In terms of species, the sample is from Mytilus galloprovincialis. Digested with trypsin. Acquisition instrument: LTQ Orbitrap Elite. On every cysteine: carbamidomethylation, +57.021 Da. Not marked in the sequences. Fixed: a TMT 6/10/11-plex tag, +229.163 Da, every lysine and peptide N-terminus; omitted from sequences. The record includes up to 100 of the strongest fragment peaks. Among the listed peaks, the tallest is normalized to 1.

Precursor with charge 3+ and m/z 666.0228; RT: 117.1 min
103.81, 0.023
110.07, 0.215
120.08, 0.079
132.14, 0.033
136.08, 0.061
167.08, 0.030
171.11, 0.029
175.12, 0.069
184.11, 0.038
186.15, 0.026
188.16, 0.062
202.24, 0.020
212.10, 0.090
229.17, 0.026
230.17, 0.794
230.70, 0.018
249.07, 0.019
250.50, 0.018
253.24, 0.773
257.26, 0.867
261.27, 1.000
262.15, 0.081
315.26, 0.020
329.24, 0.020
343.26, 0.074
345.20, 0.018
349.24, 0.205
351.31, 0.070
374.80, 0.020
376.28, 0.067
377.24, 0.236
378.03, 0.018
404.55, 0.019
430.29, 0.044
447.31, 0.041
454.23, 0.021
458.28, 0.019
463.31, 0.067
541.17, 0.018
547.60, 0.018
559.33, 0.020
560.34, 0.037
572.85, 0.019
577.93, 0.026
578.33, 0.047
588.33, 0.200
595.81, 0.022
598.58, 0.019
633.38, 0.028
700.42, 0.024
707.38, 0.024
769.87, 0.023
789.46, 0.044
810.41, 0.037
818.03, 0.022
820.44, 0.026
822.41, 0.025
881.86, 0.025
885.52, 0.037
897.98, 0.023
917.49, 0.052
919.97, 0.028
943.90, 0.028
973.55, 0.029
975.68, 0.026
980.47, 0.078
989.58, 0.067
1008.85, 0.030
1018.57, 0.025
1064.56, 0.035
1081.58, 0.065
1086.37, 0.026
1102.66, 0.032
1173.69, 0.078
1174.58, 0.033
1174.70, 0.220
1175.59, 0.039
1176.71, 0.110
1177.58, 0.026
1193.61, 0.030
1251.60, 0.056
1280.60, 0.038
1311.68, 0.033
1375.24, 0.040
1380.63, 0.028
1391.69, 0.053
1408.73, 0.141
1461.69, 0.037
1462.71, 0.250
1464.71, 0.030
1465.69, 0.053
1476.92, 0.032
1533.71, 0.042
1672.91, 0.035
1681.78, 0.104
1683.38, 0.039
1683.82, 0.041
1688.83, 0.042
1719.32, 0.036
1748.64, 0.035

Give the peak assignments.
y1 +R: 175.12
y2 +S: 262.15
y7: 1081.58
y9 +TE: 1311.68
y10 +P: 1408.73
y12²⁺ +PN: 810.41
b1 +F: 377.24
b3 +PN: 588.33
y6-NH3: 917.49
y7-NH3: 1064.56
y8-NH3: 1193.61
y10-NH3: 1391.69
a1: 349.24
a3: 560.34
immonium F: 120.08
whole tag: 230.17

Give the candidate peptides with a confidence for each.
1. FPNPTEFGKEESR: 99%

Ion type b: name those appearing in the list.
b1 and b3.

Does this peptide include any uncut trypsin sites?
1 found, after K9.

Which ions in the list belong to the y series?
y1, y2, y7, y9, y10 and y12.

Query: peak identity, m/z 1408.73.
Assignment for m/z 1408.73: y10, i.e. the last 10 residues (PTEFGKEESR), charge 1+.